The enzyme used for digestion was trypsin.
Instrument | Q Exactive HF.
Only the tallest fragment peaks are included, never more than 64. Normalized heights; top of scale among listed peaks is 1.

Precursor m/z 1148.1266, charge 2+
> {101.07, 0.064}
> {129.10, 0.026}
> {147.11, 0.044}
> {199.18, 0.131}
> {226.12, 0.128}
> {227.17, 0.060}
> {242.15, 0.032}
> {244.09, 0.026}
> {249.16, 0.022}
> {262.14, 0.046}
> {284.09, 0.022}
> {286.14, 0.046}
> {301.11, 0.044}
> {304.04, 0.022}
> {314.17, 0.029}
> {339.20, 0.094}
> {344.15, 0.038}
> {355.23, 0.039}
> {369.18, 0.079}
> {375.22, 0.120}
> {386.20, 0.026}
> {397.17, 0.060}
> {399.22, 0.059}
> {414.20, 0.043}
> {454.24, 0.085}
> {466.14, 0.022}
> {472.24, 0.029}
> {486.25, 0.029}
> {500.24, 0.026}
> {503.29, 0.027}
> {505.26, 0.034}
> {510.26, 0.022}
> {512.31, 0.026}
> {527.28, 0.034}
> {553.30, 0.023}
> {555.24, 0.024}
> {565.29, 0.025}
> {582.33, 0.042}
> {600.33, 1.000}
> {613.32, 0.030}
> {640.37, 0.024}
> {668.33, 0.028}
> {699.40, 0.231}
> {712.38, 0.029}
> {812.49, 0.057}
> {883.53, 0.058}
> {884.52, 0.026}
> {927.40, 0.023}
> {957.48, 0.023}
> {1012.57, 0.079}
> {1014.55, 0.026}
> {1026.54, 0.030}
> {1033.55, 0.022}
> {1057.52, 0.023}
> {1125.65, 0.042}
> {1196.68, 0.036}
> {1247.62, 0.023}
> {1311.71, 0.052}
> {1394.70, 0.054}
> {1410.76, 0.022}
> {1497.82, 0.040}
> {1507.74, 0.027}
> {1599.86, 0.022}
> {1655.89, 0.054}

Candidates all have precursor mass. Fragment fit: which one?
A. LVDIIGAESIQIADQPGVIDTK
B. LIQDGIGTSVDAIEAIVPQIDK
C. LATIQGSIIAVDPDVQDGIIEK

Choose B, LIQDGIGTSVDAIEAIVPQIDK. Matched fragment ions of the b and y series: 1 for A, 19 for B and 1 for C.

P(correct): 0.99
Fragment annotation: 147.11: y1+ +K, 262.14: y2+ +D, 375.22: y3+ +I, 503.29: y4+ +Q, 600.33: y5+ +P, 699.40: y6+ +V, 812.49: y7+ +I, 883.53: y8+ +A, 1012.57: y9+ +E, 1125.65: y10+ +I, 1196.68: y11+ +A, 1311.71: y12+ +D, 1410.76: y13+ +V, 1497.82: y14+ +S, 1655.89: y16+ +GT, 227.17: b2+ +LI, 355.23: b3+ +Q, 527.28: b5+ +DG, 640.37: b6+ +I, 129.10: y1-H2O+, 486.25: y4-NH3+, 582.33: y5-H2O+, 1026.54: y20-NH3++, 510.26: b5-NH3+, 1394.70: b14-H2O+, 199.18: a2+, 226.12: int PQ, 242.15: int IQ, 244.09: int QD, 286.14: int DGI, 301.11: int QDG, 314.17: int AIE, 339.20: int PQI, 399.22: int VDAI, 414.20: int IQDG, 101.07: immonium Q